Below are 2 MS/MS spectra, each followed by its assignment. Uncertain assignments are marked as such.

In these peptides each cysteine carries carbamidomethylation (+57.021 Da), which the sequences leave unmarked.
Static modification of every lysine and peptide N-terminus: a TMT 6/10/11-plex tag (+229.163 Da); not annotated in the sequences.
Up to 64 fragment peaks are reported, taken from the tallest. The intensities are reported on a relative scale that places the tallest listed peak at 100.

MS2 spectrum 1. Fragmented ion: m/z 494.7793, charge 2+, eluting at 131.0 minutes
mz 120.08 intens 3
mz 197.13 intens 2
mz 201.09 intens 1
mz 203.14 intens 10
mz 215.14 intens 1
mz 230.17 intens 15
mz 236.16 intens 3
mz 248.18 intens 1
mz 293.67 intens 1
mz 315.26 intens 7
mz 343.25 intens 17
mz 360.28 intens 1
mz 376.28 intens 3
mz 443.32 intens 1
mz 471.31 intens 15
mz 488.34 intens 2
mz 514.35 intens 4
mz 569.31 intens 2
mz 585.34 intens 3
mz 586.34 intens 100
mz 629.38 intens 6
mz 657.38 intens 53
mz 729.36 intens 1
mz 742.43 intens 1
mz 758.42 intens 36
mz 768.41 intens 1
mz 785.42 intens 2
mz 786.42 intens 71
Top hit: LQDAEIA - 65%; alternatively LQDAELA - 35%
Fragment matches (best match):
m/z 586.34: b3
m/z 786.42: b5
m/z 657.38: b4
m/z 758.42: a5
m/z 343.25: b1
m/z 230.17: whole tag
m/z 471.31: b2
m/z 203.14: y2
m/z 315.26: a1
m/z 629.38: a4
m/z 569.31: b3-NH3
m/z 768.41: b5-H2O
m/z 201.09: int AE
m/z 443.32: a2

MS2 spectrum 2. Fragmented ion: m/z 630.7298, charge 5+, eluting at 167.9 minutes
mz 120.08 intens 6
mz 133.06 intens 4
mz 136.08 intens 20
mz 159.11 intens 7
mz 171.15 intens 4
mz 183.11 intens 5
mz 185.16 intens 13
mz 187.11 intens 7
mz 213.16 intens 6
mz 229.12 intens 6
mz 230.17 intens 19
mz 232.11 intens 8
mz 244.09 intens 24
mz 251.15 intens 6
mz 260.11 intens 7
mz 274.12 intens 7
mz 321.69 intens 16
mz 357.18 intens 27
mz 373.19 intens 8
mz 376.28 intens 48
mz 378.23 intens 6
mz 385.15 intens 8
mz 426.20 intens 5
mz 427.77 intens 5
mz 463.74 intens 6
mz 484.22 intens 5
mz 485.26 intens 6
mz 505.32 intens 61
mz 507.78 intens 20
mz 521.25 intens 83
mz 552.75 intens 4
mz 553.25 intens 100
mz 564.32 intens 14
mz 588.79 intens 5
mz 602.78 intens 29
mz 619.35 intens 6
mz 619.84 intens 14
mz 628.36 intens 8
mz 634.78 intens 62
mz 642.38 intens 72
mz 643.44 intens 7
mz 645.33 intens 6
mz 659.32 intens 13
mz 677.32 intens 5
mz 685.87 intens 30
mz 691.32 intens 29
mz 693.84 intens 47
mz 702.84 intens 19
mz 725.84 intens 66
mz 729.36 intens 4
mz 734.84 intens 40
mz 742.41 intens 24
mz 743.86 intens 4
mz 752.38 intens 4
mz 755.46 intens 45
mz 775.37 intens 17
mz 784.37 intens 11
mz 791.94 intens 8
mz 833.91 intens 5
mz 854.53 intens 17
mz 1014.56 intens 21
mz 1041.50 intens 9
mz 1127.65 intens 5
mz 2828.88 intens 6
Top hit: RM[Oxidation]PCAEDYLSVVLN[Deamidated]QLCVLHEK - 75%; alternatively RMP[Oxidation]CAEDYLSVVLN[Deamidated]QLCVLHEK - 15%; alternatively RM[Oxidation]PCAEDYLSVVLNQ[Deamidated]LCVLHEK - 10%
Fragment matches (best match):
m/z 553.25: b7++
m/z 642.38: y3
m/z 725.84: b10-H2O++
m/z 634.78: b8++
m/z 505.32: y2
m/z 376.28: y1
m/z 755.46: y4
m/z 734.84: b10++
m/z 685.87: y9++
m/z 691.32: b9++
m/z 357.18: int LN[Deamidated]Q
m/z 742.41: y10++
m/z 244.09: int N[Deamidated]Q
m/z 1014.56: y6
m/z 136.08: Y immonium
m/z 507.78: y6++
m/z 230.17: whole tag
m/z 775.37: b11-H2O++
m/z 854.53: y5
m/z 321.69: y3++
m/z 564.32: y7++
m/z 619.84: y8-NH3++
m/z 185.16: int VL-CO
m/z 784.37: b11++
m/z 1041.50: b7-CH4SO
m/z 373.19: int LCV
m/z 232.11: int CV-CO
m/z 628.36: y8++
m/z 791.94: y11++
m/z 274.12: int LC
m/z 260.11: int CV
m/z 159.11: int SV-CO
m/z 187.11: int SV
m/z 229.12: int LN[Deamidated]
m/z 619.35: y8-H2O++
m/z 378.23: y4++
m/z 251.15: int LH
m/z 213.16: int VL
m/z 1127.65: y7
m/z 833.91: b12++
m/z 427.77: y5++

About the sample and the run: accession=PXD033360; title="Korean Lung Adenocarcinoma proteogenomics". The sample comes from Homo sapiens. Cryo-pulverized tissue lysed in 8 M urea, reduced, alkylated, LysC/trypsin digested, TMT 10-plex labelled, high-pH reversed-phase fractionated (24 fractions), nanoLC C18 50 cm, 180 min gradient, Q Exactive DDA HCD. Sample details: material: lung tissue; clinical group: never-smoker lung adenocarcinoma without EGFR or ALK alteration; extract: tryptic peptides, high-pH reversed-phase fraction, global proteome; fraction: 10. The protein sample was treated with trypsin for digestion. Measured on Q Exactive (HCD).